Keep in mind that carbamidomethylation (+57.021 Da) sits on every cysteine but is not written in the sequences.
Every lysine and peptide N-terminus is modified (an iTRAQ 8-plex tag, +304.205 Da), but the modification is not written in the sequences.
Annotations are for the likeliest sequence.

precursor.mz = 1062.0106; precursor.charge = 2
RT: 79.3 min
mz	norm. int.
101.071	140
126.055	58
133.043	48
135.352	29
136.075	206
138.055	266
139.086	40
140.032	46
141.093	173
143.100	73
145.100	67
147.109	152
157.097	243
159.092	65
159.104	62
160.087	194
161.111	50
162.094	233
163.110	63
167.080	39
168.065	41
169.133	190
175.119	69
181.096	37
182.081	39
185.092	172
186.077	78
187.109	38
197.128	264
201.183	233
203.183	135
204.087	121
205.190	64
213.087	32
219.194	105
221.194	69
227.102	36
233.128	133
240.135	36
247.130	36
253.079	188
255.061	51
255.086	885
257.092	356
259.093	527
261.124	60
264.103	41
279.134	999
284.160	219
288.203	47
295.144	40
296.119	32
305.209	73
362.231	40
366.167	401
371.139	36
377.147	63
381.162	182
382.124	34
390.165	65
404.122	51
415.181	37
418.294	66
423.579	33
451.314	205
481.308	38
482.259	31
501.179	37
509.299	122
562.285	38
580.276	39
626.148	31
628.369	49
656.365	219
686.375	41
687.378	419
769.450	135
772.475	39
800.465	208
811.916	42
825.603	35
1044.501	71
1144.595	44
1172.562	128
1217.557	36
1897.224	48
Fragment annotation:
m/z 182.081: y(1)
m/z 279.134: y(2)
m/z 366.167: y(3)
m/z 562.285: y(5)
m/z 362.231: b(1)
m/z 509.299: b(2)
m/z 656.365: b(3)
m/z 769.450: b(4)
m/z 1044.501: b(6)
m/z 1172.562: b(7)
m/z 261.124: y(2)-H2O
m/z 481.308: a(2)
m/z 628.369: a(3)
m/z 284.160: int(PVS)
m/z 390.165: int(PYE)
m/z 404.122: int(CDQ)
m/z 101.071: immonium Q
m/z 133.043: immonium C(cam)
m/z 136.075: immonium Y
m/z 305.209: tag ion
Peptide: GFFICDQPYEPVSPY [near certain, 99%]
Molecular formula: C93[13C]7H139N20[15N]O28S
Monoisotopic mass: 2122.0024 Da
Mass error: +2.0 ppm
Explained intensity: 29%
Cleavages seen: 10 of 14
Specificity: one end was not made by the enzyme

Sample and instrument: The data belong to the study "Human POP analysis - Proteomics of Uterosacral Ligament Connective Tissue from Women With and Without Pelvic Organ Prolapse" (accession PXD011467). This one is from Homo sapiens. Sample conditions: material: uterosacral ligament connective tissue. Enzyme used for proteolysis: trypsin. Tandem mass spectra were obtained on Q Exactive.